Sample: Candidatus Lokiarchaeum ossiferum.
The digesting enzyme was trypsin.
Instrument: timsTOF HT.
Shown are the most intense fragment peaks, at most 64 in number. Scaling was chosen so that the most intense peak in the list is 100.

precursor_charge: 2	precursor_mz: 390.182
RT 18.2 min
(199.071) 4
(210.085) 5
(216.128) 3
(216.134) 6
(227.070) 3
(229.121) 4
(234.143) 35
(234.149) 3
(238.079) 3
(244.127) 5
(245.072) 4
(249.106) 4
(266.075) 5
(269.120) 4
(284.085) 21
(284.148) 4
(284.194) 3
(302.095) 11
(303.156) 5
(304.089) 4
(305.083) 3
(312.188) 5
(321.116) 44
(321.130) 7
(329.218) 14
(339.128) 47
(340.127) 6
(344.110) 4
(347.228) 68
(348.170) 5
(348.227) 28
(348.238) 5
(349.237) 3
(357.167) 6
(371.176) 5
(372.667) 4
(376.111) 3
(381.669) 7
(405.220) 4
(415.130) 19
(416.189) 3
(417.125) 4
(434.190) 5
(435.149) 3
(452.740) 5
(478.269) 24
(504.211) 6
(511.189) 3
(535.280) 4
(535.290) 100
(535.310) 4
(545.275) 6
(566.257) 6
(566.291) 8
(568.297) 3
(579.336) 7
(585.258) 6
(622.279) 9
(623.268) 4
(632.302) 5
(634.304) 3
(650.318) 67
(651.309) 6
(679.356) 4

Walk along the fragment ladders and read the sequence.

The precursor, m/z 390.182 with charge state 2+, has neutral mass 778.349 Da.

Here is the y series, read from the C-terminus and starting from water plus a proton (19.018):
y2 234.143: +215.125 = possibly K + S
y3 347.228: +113.085 = L/I
y4 478.269: +131.041 = M
y5 535.290: +57.021 = G
y6 650.318: +115.028 = D
Spacing between the final y ion and MH+: 129.04 = E

b series read N-terminus first; origin at a proton (1.007):
b2 245.072: +244.065 = possibly D + E
b3 302.095: +57.023 = G

That gives EDGML(215.125 Da); these steps do not settle the rest. I and L are not distinguished.

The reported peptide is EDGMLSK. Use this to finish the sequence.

SK accounts for the 215.125 gap (calc. 215.127).
Its calculated mass is 778.353 Da, and the precursor gives 778.349.

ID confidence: very strong
Ions assigned: y2-H2O 216.134, b2-H2O 227.070, y2 234.143, b2 245.072, b3-H2O 284.085, b3 302.095, y3-H2O 329.218, y3 347.228, precursor-NH3++ 381.669, b4-H2O 415.130, y4 478.269, y5 535.290, y6-H2O 632.302, y6 650.318